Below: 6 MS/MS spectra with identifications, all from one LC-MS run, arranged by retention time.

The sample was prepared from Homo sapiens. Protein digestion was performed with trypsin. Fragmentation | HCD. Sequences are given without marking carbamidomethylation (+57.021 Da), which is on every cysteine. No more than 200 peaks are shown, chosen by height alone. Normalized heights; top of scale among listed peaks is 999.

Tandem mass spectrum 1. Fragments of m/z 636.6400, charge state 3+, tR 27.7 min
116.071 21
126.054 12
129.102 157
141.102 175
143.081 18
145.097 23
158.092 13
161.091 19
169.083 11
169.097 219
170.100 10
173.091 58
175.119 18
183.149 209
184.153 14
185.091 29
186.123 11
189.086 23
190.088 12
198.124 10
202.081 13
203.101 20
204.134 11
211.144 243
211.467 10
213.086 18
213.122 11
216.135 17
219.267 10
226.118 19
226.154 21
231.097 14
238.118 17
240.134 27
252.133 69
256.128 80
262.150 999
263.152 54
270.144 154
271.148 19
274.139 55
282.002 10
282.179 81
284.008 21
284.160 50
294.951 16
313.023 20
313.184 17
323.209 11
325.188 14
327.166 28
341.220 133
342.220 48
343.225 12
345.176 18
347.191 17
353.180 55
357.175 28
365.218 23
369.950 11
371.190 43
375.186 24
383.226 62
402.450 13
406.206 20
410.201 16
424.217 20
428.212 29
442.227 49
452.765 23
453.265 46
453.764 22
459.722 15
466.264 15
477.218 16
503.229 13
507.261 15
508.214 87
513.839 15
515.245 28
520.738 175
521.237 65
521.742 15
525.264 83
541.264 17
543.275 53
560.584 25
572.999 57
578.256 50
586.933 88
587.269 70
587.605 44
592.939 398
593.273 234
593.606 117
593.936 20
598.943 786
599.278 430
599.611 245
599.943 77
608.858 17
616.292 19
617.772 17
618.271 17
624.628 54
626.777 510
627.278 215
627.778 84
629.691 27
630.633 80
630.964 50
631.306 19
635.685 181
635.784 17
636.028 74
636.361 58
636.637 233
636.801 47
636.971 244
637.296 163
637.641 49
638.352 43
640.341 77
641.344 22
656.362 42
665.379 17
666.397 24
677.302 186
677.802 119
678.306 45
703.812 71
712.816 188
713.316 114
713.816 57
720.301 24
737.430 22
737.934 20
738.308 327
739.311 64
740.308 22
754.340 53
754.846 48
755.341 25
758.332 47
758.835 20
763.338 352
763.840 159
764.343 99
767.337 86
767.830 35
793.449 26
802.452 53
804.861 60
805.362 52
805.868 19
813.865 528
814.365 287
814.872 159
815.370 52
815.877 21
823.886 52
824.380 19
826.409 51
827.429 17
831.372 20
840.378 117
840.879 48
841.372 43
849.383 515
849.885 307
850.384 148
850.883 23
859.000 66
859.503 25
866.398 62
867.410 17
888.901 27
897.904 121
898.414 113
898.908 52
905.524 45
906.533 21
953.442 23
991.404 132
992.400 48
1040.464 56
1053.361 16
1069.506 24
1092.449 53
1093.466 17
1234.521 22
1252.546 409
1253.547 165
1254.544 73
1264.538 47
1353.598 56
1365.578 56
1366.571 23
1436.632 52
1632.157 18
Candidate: LPATTATPDSSKTEMDSR
Probability correct: 0.99
Not ruled out: none close
PTMs: none
Elemental formula: C77H130N22O32S
Precursor error: +2.1 ppm
Precursor neutral mass: 1906.898 Da
Residues whose order the peaks leave open: T13-E14, M15-D16
Peak identities: 175.119 y1, 262.150 y2, 508.214 y4, 738.308 y6, 866.398 y7, 953.442 y8, 477.218 y8++, 1040.464 y9, 520.738 y9++, 578.256 y10++, 1252.546 y11, 626.777 y11++, 1353.598 y12, 677.302 y12++, 712.816 y13++, 763.338 y14++, 813.865 y15++, 849.383 y16++, 897.904 y17++, 598.943 y17+++, 211.144 b2, 282.179 b3, 383.226 b4, 656.362 b7, 823.886 b16++, 158.092 y1-NH3, 720.301 y6-H2O, 1234.521 y11-H2O, 617.772 y11-H2O++, 703.812 y13-H2O++, 754.340 y14-H2O++, 804.861 y15-H2O++, 840.378 y16-H2O++, 888.901 y17-H2O++, 365.218 b4-H2O, 466.264 b5-H2O, 638.352 b7-H2O, 183.149 a2, 630.633 prec-H2O+++, 636.637 prec+++, 141.102 int(PA-CO), 145.097 int(AT-CO), 169.097 int(PA), 173.091 int(AT), 185.091 int(PD-CO), 198.124 int(SK-H2O), 203.101 int(TT), 213.086 int(PD), 216.135 int(SK), 231.097 int(TE), 252.133 int(PAT-H2O), 256.128 int(ATT-H2O), 270.144 int(PAT), 274.139 int(ATT), 345.176 int(ATTA), 371.190 int(PATT), 375.186 int(TTAT), 442.227 int(PATTA), 515.245 int(PDSSK), 543.275 int(PATTAT), 616.292 int(PDSSKT), 170.100 int(PA) M+1, 184.153 a2 M+1, 263.152 y2 M+1, 271.148 int(PAT) M+1, 521.237 y9++ M+1, 521.742 y9++ M+2, 599.278 y17+++ M+1, 599.611 y17+++ M+2, 599.943 y17+++ M+3, 618.271 y11-H2O++ M+1, 627.278 y11++ M+1, 627.778 y11++ M+2, 630.964 prec-H2O+++ M+1, 636.971 prec+++ M+1, 677.802 y12++ M+1, 678.306 y12++ M+2, 713.316 y13++ M+1, 713.816 y13++ M+2, 739.311 y6 M+1, 740.308 y6 M+2, 754.846 y14-H2O++ M+1, 763.840 y14++ M+1, 764.343 y14++ M+2, 805.362 y15-H2O++ M+1, 805.868 y15-H2O++ M+2, 814.365 y15++ M+1, 814.872 y15++ M+2, 815.370 y15++ M+3, 840.879 y16-H2O++ M+1, 849.885 y16++ M+1, 850.384 y16++ M+2, 850.883 y16++ M+3, 1253.547 y11 M+1, 1254.544 y11 M+2

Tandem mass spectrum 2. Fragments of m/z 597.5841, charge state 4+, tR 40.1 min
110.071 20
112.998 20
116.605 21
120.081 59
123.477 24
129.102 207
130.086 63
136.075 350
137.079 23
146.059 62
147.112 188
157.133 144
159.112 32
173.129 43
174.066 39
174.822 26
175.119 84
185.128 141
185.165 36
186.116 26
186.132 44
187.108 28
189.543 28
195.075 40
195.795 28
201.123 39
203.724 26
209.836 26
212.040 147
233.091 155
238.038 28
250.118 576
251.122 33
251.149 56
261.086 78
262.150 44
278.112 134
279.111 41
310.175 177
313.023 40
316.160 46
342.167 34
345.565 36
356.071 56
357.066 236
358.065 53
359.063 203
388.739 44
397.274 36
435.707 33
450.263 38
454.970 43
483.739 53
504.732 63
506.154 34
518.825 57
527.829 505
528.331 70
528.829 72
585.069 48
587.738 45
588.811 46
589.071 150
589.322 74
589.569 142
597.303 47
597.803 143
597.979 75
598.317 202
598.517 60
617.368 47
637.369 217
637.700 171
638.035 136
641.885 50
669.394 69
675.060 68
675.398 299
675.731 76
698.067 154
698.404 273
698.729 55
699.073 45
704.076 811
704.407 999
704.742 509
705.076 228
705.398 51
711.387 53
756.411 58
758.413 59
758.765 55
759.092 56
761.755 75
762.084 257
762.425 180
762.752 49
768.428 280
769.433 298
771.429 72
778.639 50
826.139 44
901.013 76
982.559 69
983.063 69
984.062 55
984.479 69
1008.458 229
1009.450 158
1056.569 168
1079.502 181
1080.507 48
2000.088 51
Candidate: NYSITIRQEIDIPRIKHYK
Probability correct: 0.90
Not ruled out: none close
PTMs: none
Elemental formula: C108H175N31O30
Precursor error: -2.0 ppm
Precursor neutral mass: 2386.307 Da
Residues whose order the peaks leave open: N1-Y2, T5-E9, I10-D11, I12-H17
Peak identities: 147.112 y1, 310.175 y2, 527.829 y8++, 641.885 y10++, 637.369 y15+++, 675.060 y16+++, 704.076 y17+++, 278.112 b2, 129.102 y1-H2O, 130.086 y1-NH3, 261.086 b2-NH3, 250.118 a2, 110.071 immonium H, 136.075 immonium Y, 137.079 immonium Y M+1, 251.122 a2 M+1, 528.331 y8++ M+1, 528.829 y8++ M+2, 637.700 y15+++ M+1, 638.035 y15+++ M+2, 704.407 y17+++ M+1, 704.742 y17+++ M+2, 705.076 y17+++ M+3

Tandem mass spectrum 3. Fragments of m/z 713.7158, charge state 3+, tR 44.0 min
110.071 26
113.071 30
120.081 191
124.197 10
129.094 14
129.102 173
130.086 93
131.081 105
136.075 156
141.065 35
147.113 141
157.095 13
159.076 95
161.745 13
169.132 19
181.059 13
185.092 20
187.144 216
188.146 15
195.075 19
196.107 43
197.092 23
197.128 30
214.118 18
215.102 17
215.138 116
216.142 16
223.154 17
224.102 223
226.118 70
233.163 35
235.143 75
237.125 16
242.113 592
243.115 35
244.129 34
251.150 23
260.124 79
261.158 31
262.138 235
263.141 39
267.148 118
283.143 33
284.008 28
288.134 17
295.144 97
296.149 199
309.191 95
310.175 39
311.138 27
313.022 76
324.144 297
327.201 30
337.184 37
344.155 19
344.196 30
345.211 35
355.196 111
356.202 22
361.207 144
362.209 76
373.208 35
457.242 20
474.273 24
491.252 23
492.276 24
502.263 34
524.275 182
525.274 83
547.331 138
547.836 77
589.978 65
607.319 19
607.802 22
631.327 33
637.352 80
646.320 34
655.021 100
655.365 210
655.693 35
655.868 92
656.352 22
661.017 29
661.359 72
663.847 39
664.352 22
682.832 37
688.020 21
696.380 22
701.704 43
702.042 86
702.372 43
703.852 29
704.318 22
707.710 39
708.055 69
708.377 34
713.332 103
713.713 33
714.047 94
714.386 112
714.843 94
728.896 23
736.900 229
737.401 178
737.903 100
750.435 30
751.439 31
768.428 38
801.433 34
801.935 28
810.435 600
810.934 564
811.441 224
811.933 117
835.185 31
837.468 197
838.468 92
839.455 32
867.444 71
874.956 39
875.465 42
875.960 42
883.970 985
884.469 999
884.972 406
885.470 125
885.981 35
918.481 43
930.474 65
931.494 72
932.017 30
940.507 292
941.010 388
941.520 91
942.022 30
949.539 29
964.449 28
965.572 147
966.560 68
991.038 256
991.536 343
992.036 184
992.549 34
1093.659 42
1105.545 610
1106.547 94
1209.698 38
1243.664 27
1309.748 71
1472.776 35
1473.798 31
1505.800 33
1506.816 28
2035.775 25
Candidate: GTTLFFYTDKKSIIYVDK
Probability correct: 0.99
Not ruled out: none close
PTMs: none
Elemental formula: C102H155N21O29
Precursor error: -2.0 ppm
Precursor neutral mass: 2138.126 Da
Residues whose order the peaks leave open: G1-T2, T8-D9
Peak identities: 147.113 y1, 262.138 y2, 361.207 y3, 524.275 y4, 637.352 y5, 750.435 y6, 837.468 y7, 965.572 y8, 1093.659 y9, 547.331 y9++, 1309.748 y11, 655.365 y11++, 1472.776 y12, 736.900 y12++, 810.435 y13++, 883.970 y14++, 940.507 y15++, 991.038 y16++, 159.076 b2, 260.124 b3, 373.208 b4, 129.102 y1-H2O, 130.086 y1-NH3, 244.129 y2-H2O, 310.175 y5-H2O++, 474.273 y8-H2O++, 801.433 y13-H2O++, 874.956 y14-H2O++, 931.494 y15-H2O++, 141.065 b2-H2O, 242.113 b3-H2O, 355.196 b4-H2O, 502.263 b5-H2O, 131.081 a2, 345.211 a4, 707.710 prec-H2O+++, 713.713 prec+++, 187.144 int(TL-CO), 197.128 int(TL-H2O), 215.102 int(VD), 215.138 int(TL), 233.163 int(LF-CO), 235.143 int(YV-CO), 261.158 int(LF), 263.141 int(YV), 267.148 int(FF-CO), 283.143 int(FY-CO), 295.144 int(FF), 311.138 int(FY), 344.196 int(TLF-H2O), 362.209 int(TLF), 491.252 int(IYVD), 120.081 immonium F, 136.075 immonium Y, 188.146 int(TL-CO) M+1, 216.142 int(TL) M+1, 243.115 b3-H2O M+1, 356.202 b4-H2O M+1, 525.274 y4 M+1, 547.836 y9++ M+1, 655.868 y11++ M+1, 737.401 y12++ M+1, 737.903 y12++ M+2, 801.935 y13-H2O++ M+1, 810.934 y13++ M+1, 811.441 y13++ M+2, 838.468 y7 M+1, 875.465 y14-H2O++ M+1, 875.960 y14-H2O++ M+2, 884.469 y14++ M+1, 884.972 y14++ M+2, 885.470 y14++ M+3, 941.010 y15++ M+1, 941.520 y15++ M+2, 942.022 y15++ M+3, 991.536 y16++ M+1, 992.036 y16++ M+2

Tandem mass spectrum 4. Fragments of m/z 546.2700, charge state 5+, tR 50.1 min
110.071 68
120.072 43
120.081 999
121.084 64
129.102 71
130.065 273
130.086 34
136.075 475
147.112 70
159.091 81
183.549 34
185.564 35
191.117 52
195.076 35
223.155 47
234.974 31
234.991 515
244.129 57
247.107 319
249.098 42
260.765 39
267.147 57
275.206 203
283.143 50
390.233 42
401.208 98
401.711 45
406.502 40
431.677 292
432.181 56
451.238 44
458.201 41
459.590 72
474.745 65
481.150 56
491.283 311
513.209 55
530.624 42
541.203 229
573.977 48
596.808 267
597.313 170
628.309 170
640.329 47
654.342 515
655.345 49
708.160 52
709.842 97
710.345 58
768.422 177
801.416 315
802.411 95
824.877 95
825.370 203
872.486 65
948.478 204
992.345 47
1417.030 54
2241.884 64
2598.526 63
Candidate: EYEHYWTELRGTTLFFYTDKK
Probability correct: 0.90
Not ruled out: none close
PTMs: none
Elemental formula: C129H179N29O37
Precursor error: +4.4 ppm
Precursor neutral mass: 2726.314 Da
Residues whose order the peaks leave open: E1-E8, L9-L14
Peak identities: 147.112 y1, 275.206 y2, 390.233 y3, 491.283 y4, 654.342 y5, 801.416 y6, 401.208 y6++, 948.478 y7, 474.745 y7++, 530.624 y13+++, 129.102 y1-H2O, 130.086 y1-NH3, 541.203 b4-H2O, 244.129 int(DK), 110.071 immonium H, 120.081 immonium F, 136.075 immonium Y, 159.091 immonium W, 121.084 immonium F M+1, 401.711 y6++ M+1, 655.345 y5 M+1

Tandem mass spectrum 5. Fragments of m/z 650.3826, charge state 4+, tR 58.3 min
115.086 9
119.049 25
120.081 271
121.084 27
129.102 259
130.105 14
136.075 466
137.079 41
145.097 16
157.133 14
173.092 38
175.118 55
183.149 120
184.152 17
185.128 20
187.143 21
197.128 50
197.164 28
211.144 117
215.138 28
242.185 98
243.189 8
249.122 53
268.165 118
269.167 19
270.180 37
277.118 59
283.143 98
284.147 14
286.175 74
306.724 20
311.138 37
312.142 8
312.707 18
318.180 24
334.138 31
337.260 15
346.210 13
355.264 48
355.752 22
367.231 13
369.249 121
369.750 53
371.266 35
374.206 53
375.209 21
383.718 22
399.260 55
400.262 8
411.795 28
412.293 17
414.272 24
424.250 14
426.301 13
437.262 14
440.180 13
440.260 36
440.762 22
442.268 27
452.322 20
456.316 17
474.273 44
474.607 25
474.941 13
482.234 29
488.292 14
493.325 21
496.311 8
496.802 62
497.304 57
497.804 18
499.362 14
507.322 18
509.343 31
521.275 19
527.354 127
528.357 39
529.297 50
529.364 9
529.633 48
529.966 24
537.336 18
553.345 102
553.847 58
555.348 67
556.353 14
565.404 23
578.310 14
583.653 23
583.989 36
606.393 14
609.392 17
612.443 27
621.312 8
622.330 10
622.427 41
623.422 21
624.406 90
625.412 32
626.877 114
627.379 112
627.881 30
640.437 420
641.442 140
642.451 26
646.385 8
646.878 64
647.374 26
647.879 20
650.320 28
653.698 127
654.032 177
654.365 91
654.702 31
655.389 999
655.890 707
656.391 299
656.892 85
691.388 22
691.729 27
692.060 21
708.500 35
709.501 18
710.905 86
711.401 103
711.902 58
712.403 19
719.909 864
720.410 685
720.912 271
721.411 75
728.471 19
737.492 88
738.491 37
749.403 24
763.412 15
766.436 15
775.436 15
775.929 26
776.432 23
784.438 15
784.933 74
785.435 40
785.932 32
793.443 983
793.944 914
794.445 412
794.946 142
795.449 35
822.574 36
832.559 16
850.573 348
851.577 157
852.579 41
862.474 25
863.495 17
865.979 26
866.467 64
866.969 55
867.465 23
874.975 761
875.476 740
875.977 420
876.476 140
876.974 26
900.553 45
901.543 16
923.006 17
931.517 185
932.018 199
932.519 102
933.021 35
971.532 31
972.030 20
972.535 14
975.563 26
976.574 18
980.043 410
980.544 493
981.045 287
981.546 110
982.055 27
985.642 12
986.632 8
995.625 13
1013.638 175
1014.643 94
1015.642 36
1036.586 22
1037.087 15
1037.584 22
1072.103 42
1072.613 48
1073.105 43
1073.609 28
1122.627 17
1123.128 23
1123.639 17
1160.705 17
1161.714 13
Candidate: LKITALPLYFEGFLLIKRSGYR
Probability correct: 0.98
Not ruled out: none close
PTMs: none
Elemental formula: C126H200N30O29
Precursor error: -3.3 ppm
Precursor neutral mass: 2597.501 Da
Residues whose order the peaks leave open: L1-K2, K17-R18, S19-Y21
Peak identities: 175.118 y1, 482.234 y4, 766.436 y6, 383.718 y6++, 440.260 y7++, 496.802 y8++, 553.345 y9++, 626.877 y10++, 655.389 y11++, 437.262 y11+++, 719.909 y12++, 793.443 y13++, 529.297 y13+++, 874.975 y14++, 583.653 y14+++, 931.517 y15++, 980.043 y16++, 653.698 y16+++, 1036.586 y17++, 691.388 y17+++, 1072.103 y18++, 1122.627 y19++, 242.185 b2, 456.316 b4, 527.354 b5, 640.437 b6, 737.492 b7, 369.249 b7++, 850.573 b8, 1013.638 b9, 507.322 b9++, 1160.705 b10, 621.312 y5-NH3, 749.403 y6-NH3, 975.563 y8-NH3, 488.292 y8-NH3++, 646.385 y11-H2O++, 646.878 y11-NH3++, 710.905 y12-H2O++, 711.401 y12-NH3++, 784.438 y13-H2O++, 784.933 y13-NH3++, 866.467 y14-NH3++, 923.006 y15-NH3++, 971.532 y16-NH3++, 337.260 b3-H2O, 509.343 b5-H2O, 622.427 b6-H2O, 832.559 b8-H2O, 995.625 b9-H2O, 499.362 a5, 612.443 a6, 822.574 a8, 985.642 a9, 145.097 int(TA-CO), 157.133 int(AL-CO), 173.092 int(TA), 183.149 int(LP-CO), 185.128 int(AL), 187.143 int(IT-CO), 197.128 int(IT-H2O), 211.144 int(LP), 215.138 int(IT), 249.122 int(FE-CO), 268.165 int(ITA-H2O), 277.118 int(FE), 283.143 int(YF-CO), 286.175 int(ITA), 311.138 int(YF), 318.180 int(GFL), 334.138 int(FEG), 374.206 int(PLY), 399.260 int(ITAL), 414.272 int(KITA), 440.180 int(YFE), 521.275 int(PLYF), 650.320 int(PLYFE), 120.081 immonium F, 136.075 immonium Y, 121.084 immonium F M+1, 137.079 immonium Y M+1, 184.152 int(LP-CO) M+1, 243.189 b2 M+1, 269.167 int(ITA-H2O) M+1, 284.147 int(YF-CO) M+1, 312.142 int(YF) M+1, 369.750 b7++ M+1, 375.209 int(PLY) M+1, 400.262 int(ITAL) M+1, 440.762 y7++ M+1, 497.304 y8++ M+1, 497.804 y8++ M+2, 528.357 b5 M+1, 529.364 b5 M+2, 529.633 y13+++ M+1, 529.966 y13+++ M+2, 553.847 y9++ M+1, 583.989 y14+++ M+1, 627.379 y10++ M+1, 627.881 y10++ M+2, 641.442 b6 M+1, 642.451 b6 M+2, 647.374 y11-NH3++ M+1, 647.879 y11-NH3++ M+2, 654.032 y16+++ M+1, 654.365 y16+++ M+2, 654.702 y16+++ M+3, 655.890 y11++ M+1, 656.391 y11++ M+2, 656.892 y11++ M+3, 711.902 y12-NH3++ M+1, 712.403 y12-NH3++ M+2, 720.410 y12++ M+1, 720.912 y12++ M+2, 721.411 y12++ M+3, 738.491 b7 M+1, 785.435 y13-NH3++ M+1, 785.932 y13-NH3++ M+2, 793.944 y13++ M+1, 794.445 y13++ M+2, 794.946 y13++ M+3, 851.577 b8 M+1, 852.579 b8 M+2, 866.969 y14-NH3++ M+1, 867.465 y14-NH3++ M+2, 875.476 y14++ M+1, 875.977 y14++ M+2, 876.476 y14++ M+3, 932.018 y15++ M+1, 932.519 y15++ M+2, 933.021 y15++ M+3, 972.030 y16-NH3++ M+1, 972.535 y16-NH3++ M+2, 976.574 y8-NH3 M+1, 980.544 y16++ M+1, 981.045 y16++ M+2, 981.546 y16++ M+3, 1014.643 b9 M+1, 1015.642 b9 M+2, 1037.087 y17++ M+1, 1037.584 y17++ M+2, 1072.613 y18++ M+1, 1123.128 y19++ M+1, 1123.639 y19++ M+2, 1161.714 b10 M+1

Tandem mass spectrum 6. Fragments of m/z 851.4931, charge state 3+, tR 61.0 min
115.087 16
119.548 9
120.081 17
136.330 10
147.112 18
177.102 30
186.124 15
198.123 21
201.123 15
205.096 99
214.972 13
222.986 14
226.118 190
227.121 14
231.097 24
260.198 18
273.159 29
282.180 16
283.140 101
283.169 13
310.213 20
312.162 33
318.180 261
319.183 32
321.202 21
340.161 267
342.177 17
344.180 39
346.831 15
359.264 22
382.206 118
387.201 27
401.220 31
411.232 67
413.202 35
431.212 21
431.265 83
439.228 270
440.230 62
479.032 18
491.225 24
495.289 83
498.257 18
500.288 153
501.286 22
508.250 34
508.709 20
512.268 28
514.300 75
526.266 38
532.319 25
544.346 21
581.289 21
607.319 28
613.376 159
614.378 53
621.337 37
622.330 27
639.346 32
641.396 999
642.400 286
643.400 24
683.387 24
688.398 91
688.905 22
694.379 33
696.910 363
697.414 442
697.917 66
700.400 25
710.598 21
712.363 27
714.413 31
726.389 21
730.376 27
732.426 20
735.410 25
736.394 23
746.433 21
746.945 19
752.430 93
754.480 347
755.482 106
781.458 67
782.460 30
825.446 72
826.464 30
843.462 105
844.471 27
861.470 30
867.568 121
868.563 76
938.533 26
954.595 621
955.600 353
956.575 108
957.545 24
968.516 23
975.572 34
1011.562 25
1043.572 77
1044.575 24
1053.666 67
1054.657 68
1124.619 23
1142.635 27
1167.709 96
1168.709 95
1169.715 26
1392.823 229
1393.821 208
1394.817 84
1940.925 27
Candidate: GFILTVTELSVPQNVSLLPGQVIK
Probability correct: 0.99
Not ruled out: none close
PTMs: none
Elemental formula: C118H198N28O34
Precursor error: -2.0 ppm
Precursor neutral mass: 2551.457 Da
Residues whose order the peaks leave open: G1-F2, T5-T7, L9-V11, P12-Q13, G20-Q21
Peak identities: 147.112 y1, 260.198 y2, 359.264 y3, 544.346 y5, 641.396 y6, 321.202 y6++, 754.480 y7, 867.568 y8, 954.595 y9, 1053.666 y10, 1167.709 y11, 1392.823 y13, 696.910 y13++, 205.096 b2, 318.180 b3, 431.265 b4, 732.426 b7, 861.470 b8, 688.398 y13-NH3++, 781.458 y15-NH3++, 514.300 b5-H2O, 613.376 b6-H2O, 714.413 b7-H2O, 843.462 b8-H2O, 1043.572 b10-H2O, 1142.635 b11-H2O, 177.102 a2, 198.123 int(PQ-CO), 201.123 int(TV), 226.118 int(PQ), 231.097 int(TE), 283.140 int(PGQ), 340.161 int(PQN), 342.177 int(QNV), 344.180 int(TEL), 382.206 int(PGQV), 431.212 int(TVTE), 439.228 int(VPQN), 495.289 int(PGQVI), 639.346 int(PQNVSL), 120.081 immonium F, 227.121 int(PQ) M+1, 319.183 b3 M+1, 440.230 int(VPQN) M+1, 614.378 b6-H2O M+1, 642.400 y6 M+1, 643.400 y6 M+2, 688.905 y13-NH3++ M+1, 697.414 y13++ M+1, 697.917 y13++ M+2, 755.482 y7 M+1, 844.471 b8-H2O M+1, 955.600 y9 M+1, 1044.575 b10-H2O M+1, 1168.709 y11 M+1, 1169.715 y11 M+2, 1393.821 y13 M+1, 1394.817 y13 M+2